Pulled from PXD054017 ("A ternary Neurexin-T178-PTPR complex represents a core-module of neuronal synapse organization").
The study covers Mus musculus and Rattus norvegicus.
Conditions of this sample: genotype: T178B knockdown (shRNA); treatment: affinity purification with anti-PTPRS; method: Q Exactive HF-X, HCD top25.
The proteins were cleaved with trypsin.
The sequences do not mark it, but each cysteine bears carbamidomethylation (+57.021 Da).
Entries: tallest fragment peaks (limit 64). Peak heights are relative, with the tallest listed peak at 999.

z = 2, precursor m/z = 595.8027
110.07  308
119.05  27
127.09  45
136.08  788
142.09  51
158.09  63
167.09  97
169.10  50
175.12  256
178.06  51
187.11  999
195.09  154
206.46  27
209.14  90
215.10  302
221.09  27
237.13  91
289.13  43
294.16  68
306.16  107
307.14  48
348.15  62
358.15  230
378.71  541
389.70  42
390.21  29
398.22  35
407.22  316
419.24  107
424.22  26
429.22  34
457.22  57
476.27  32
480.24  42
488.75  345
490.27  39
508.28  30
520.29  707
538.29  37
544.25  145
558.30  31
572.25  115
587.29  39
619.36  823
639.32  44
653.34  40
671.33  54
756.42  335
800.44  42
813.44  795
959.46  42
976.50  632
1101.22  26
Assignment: DVYGHVTLMR
Match confidence: 99%
Chemical formula: C52H83N15O15S; Theoretical neutral mass: 1189.5914 Da; Error: -0.4 ppm; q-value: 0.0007; Specificity: one end was not made by the enzyme; Residues whose order the peaks leave open: none
Peak assignments: 175.12 (y1), 306.16 (y2), 419.24 (y3), 520.29 (y4), 619.36 (y5), 756.42 (y6), 378.71 (y6(2+)), 813.44 (y7), 407.22 (y7(2+)), 976.50 (y8), 488.75 (y8(2+)), 538.29 (y9(2+)), 215.10 (b2), 572.25 (b5), 158.09 (y1-17), 289.13 (y2-17), 398.22 (y7-18(2+)), 480.24 (y8-17(2+)), 187.11 (a2), 544.25 (a5), 587.29 (p-17(2+)), 167.09 (internal-GH-28), 195.09 (internal-GH), 209.14 (internal-HV-28), 221.09 (internal-YG), 237.13 (internal-HV), 294.16 (internal-GHV), 358.15 (internal-YGH), 457.22 (internal-VYGH), 110.07 (imm(H)), 136.08 (imm(Y))